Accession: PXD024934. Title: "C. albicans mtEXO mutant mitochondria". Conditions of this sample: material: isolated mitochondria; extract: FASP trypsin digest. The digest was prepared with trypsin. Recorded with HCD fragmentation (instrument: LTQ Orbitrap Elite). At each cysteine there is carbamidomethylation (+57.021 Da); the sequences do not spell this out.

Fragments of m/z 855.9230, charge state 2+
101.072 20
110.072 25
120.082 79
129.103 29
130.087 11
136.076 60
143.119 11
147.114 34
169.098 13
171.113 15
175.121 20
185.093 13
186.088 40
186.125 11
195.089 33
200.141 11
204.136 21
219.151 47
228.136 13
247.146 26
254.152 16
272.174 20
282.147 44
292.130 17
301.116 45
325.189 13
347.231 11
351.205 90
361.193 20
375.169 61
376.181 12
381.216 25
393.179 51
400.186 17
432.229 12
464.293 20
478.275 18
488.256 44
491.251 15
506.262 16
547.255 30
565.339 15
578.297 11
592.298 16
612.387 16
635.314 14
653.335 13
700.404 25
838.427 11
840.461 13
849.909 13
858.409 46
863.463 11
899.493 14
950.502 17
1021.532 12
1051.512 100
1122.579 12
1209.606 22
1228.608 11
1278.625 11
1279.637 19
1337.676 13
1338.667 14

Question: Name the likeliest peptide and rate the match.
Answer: FVNADIPAYQTSQEK, probability 99%

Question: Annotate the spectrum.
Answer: 147.114: y1, 491.251: y4, 592.298: y5, 1051.512: y9, 1279.637: y11, 247.146: b2, 361.193: b3, 432.229: b4, 547.255: b5, 129.103: y1-H2O, 130.087: y1-NH3, 219.151: a2, 301.116: internal-NAD, 375.169: internal-YQT-H2O, 393.179: internal-YQT, 400.186: internal-VNAD, 101.072: imm(Q), 120.082: imm(F), 136.076: imm(Y)

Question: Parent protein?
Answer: STAS domain-containing protein (CAALFM_C604550CA, Q59RH2), residues 542 to 556.

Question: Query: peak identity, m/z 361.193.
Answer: Ion: b3. m/z: 361.193. Corresponds to the first 3 residues (FVN), charge 1+.

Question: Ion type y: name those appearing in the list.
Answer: y1, y4, y5, y9 and y11.

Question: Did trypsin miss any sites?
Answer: None were missed.